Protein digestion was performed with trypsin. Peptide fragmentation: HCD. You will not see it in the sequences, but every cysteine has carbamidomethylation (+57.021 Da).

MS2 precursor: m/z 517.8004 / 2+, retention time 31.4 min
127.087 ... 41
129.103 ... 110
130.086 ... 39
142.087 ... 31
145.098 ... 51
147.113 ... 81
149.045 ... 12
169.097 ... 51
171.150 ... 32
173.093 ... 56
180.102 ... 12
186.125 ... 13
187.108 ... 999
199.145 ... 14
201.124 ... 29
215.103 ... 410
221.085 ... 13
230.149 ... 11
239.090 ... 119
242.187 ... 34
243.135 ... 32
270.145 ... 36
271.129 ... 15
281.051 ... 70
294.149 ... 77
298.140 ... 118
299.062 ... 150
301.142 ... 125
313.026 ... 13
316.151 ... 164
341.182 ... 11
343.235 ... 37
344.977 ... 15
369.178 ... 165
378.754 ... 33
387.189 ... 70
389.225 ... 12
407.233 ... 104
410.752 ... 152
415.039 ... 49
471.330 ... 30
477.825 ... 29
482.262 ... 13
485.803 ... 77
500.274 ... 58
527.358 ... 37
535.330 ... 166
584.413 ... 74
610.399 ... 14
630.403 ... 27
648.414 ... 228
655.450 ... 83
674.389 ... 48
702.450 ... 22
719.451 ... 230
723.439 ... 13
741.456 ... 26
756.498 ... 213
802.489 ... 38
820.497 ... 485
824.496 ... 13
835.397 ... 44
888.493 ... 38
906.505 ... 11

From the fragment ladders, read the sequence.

Taking the precursor at m/z 517.8004 with its charge of 2+, we get a neutral mass of 1033.586 Da.

y series, reading in from the C-terminus, initial value water plus a proton (19.018):
y1 147.113: +128.095 = K
y2 294.149: +147.036 = M(+15.99)
y3 407.233: +113.084 = L/I
y4 535.330: +128.097 = K
y5 648.414: +113.084 = L/I
y6 719.451: +71.037 = A
y7 820.497: +101.046 = T
Mass difference, last y ion to MH+: 214.10 = a gap that may be D + V (this step gives no order)

b series, N-terminal residue first, counted from a proton (1.007):
b2 215.103: +214.096 = a gap that may be D + V (this step gives no order)
b3 316.151: +101.048 = T
b4 387.189: +71.038 = A
b5 500.274: +113.085 = L/I
b7 741.456: +241.182 = a gap that may be K + L/I (this step gives no order)
b8 888.493: +147.037 = M(+15.99)
How far from the last b ion to MH+ minus water? 128.09 = K

Partial sequence: {214.096}TALKLM[Oxidation]K. Each L may be isoleucine.

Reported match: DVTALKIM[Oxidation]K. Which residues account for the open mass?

214.096 Da is DV, whose residues add up to 214.095.
Total: 1033.584 Da calculated, 1033.586 Da from the precursor.

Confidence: 99%
Peak identities: 129.103 = y1-18; 130.086 = y1-17; 145.098 = int. TA-28; 147.113 = y1; 173.093 = int. TA; 187.108 = a2; 201.124 = int. VT; 215.103 = b2; 230.149 = y2-64; 242.187 = int. LK; 294.149 = y2; 298.140 = b3-18; 316.151 = b3; 343.235 = y3-64; 369.178 = b4-18; 378.754 = y7-64(2+); 387.189 = b4; 389.225 = y3-18; 407.233 = y3; 410.752 = y7(2+); 471.330 = y4-64; 482.262 = b5-18; 485.803 = precursor-64(2+); 500.274 = b5; 535.330 = y4; 584.413 = y5-64; 648.414 = y5; 655.450 = y6-64; 719.451 = y6; 723.439 = b7-18; 741.456 = b7; 756.498 = y7-64; 802.489 = y7-18; 820.497 = y7; 888.493 = b8